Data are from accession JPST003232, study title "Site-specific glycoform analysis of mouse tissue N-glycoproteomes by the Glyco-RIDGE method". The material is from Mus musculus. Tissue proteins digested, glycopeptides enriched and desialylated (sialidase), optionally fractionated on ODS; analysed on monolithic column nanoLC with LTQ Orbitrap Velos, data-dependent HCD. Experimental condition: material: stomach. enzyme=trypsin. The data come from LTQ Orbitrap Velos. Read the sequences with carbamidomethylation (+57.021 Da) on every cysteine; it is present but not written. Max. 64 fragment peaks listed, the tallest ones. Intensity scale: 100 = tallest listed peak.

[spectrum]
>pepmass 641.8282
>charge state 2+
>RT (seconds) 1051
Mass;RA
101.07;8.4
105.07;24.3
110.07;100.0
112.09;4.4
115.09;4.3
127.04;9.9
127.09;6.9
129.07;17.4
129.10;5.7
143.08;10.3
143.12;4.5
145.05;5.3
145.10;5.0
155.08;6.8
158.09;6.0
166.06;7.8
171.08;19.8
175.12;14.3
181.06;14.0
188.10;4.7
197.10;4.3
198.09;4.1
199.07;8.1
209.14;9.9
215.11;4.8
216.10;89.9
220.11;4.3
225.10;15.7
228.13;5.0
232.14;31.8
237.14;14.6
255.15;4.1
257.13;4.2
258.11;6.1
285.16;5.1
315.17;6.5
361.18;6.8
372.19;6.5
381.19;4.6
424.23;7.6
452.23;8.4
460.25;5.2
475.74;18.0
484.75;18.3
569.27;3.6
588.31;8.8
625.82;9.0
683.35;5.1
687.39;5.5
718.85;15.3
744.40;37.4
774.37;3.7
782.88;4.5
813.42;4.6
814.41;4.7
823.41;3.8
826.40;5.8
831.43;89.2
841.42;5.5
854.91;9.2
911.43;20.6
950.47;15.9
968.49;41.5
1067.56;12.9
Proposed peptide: SQVHSGVQVEGR - 0.99
Mods: none | Monoisotopic mass: 1281.6426 Da | Backbone bonds with an ion: 10 of 11 | Neutral mass: 1281.642 Da | Cleavage: one end was not made by the enzyme
Identified fragments: 101.07 is imm Q; 110.07 is imm H; 112.09 is imm R-NH3; 158.09 is y1-NH3+; 175.12 is y1+; 188.10 is a2+; 197.10 is int. HS-CO; 198.09 is b2-H2O+; 199.07 is b2-NH3+; 209.14 is int. VH-CO; 215.11 is y2-NH3+; 216.10 is b2+; 225.10 is int. HS; 228.13 is int. QV; 232.14 is y2+; 237.14 is int. VH; 285.16 is int. GVQ; 315.17 is b3+; 361.18 is y3+; 372.19 is int. SGVQ; 381.19 is int. VHSG; 424.23 is a4+; 452.23 is b4+; 460.25 is y4+; 475.74 is y9-H2O++; 484.75 is y9++; 588.31 is y5+; 687.39 is y6+; 744.40 is y7+; 813.42 is y8-H2O+; 814.41 is y8-NH3+; 823.41 is b8+; 831.43 is y8+; 950.47 is y9-H2O+; 968.49 is y9+; 1067.56 is y10+